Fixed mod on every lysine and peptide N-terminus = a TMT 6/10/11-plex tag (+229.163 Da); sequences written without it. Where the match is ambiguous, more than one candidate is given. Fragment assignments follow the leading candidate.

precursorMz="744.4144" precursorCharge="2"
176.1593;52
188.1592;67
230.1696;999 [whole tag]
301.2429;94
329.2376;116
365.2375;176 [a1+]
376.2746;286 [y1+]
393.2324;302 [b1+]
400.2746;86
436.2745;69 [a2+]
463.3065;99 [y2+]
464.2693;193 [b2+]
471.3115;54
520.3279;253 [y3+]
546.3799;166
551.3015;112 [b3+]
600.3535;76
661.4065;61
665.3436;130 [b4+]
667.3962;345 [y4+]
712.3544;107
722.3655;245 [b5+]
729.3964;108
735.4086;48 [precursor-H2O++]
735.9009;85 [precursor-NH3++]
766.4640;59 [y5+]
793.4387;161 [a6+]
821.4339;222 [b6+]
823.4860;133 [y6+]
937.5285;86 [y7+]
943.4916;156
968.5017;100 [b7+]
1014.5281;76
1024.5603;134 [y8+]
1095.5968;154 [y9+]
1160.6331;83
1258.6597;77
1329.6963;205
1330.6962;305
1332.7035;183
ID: YASNGVFGSK
Assignment confidence: near certain, 99%
Alternative assignments: none in contention
Elemental formula: C62[13C]8H108N14[15N]2O19 | Monoisotopic mass: 1486.8186 Da | Precursor error: -2.9 ppm | Backbone bonds with an ion: 9 of 9 | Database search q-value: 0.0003 | From protein: Nuclear protein localization protein 4 homolog (Npl4, Q9VBP9) | Location: 391-400 | Species: Drosophila melanogaster | Order not fixed by the main ion series: none
Likely interfering peptide: VAAEEVDAVK (2+, m/z 744.94): b2+ = 400.2746, b3+ = 471.3115, y3+ = 546.3799, b4+ = 600.3535, y4+ = 661.4065, b5+ = 729.3964, b7+ = 943.4916, b8+ = 1014.5281, y9+ = 1160.6331

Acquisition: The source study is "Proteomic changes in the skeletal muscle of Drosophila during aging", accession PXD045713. Taxonomy: Drosophila melanogaster. For digestion, trypsin was used. These are HCD spectra acquired on Orbitrap Fusion.